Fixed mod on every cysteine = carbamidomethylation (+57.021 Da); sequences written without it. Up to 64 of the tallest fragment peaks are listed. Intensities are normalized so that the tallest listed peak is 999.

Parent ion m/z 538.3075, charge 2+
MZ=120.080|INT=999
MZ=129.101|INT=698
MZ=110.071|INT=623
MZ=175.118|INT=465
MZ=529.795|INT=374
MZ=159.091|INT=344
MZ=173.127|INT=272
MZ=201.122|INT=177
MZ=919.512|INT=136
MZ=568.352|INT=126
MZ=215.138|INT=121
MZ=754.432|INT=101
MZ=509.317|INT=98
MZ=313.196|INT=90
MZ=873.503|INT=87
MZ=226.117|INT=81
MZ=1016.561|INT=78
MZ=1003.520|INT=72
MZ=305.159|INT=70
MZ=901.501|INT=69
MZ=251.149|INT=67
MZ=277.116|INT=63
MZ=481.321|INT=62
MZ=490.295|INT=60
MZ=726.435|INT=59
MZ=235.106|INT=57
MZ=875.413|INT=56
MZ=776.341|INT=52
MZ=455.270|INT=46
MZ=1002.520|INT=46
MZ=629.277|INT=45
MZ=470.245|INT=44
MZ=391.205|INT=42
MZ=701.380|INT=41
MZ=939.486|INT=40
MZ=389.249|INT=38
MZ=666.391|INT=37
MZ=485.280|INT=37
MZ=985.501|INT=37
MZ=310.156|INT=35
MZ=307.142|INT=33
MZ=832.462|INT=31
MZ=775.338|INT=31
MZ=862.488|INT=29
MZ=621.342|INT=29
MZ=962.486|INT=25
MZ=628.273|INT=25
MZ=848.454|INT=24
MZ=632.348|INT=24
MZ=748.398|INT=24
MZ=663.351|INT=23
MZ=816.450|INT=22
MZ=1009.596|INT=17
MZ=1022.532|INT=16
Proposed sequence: RGQILWFR
Confidence: 0.99
Theoretical neutral mass: 1074.6087 Da | Precursor error: -7.6 ppm | Intensity explained: 46% | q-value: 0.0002 | Neutral mass: 1074.600 Da | Order not shown by the fragments: Q3-I4
Interpreted peaks: imm(F) 120.080, imm(W) 159.091, y1 175.118, y2-NH3 305.159, b4 455.270, p-NH3(2+) 529.795, b5 568.352, y4 621.342, a6 726.435, b6 754.432, y6 862.488, a7 873.503, b7 901.501, y7 919.512

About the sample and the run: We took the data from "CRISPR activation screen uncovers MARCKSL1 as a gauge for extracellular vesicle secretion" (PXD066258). Sample organism: Homo sapiens. TurboID streptavidin pull-down gel bands; reduction, alkylation, in-gel trypsin digestion. Proteins were proteolysed with trypsin. Dissociation method: HCD.